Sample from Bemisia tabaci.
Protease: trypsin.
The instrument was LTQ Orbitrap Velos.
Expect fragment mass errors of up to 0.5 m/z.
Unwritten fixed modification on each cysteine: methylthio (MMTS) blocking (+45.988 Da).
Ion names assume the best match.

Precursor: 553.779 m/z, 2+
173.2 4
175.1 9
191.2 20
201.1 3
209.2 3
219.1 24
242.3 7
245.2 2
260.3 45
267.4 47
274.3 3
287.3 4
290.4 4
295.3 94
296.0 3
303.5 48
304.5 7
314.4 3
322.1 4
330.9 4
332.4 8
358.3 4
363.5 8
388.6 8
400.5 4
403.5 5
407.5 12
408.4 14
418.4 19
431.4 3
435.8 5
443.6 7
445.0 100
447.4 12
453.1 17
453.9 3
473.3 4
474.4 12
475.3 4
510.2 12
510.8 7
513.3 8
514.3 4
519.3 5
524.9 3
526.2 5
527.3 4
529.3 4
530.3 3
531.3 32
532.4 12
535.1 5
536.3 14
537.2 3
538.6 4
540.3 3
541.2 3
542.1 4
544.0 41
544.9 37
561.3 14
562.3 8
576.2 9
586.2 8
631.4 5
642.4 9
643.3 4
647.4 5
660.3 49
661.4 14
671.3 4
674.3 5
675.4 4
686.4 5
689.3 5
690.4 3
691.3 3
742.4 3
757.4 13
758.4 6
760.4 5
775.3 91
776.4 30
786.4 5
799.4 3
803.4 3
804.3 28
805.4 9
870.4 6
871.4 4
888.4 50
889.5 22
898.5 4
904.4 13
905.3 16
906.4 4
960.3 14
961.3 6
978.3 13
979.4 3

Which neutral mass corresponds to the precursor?
1105.543 Da; that is (m/z − 1.00728) times 2.

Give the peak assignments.
y4 531.3
y5 +E 660.3
y6 +D 775.3
y7 +I 888.4
y7++ 445.0
y8++ +M 510.2
b2 +SM 219.1
b5 +IDE 576.2
b6 +L 689.3
b7 +D 804.3
b8 +R 960.3
y4-H2O 513.3
y6-H2O 757.4
y7-H2O 870.4
b6-H2O 671.3
a2 191.2
y4 isotope 532.4
y5 isotope 661.4
b6 isotope 690.4
y6 isotope 776.4
b7 isotope 805.4
y7 isotope 889.5
b8 isotope 961.3

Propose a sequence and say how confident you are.
SMIDELDRK
Confidence: very high

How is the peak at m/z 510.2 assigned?
mz=510.2; ion=y8++; description=the last 8 residues (MIDELDRK), charge 2+

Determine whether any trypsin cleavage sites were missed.
Missed after R8; count 1.

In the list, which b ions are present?
b2, b5, b6, b7 and b8.

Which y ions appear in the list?
y4, y5, y6, y7 and y8.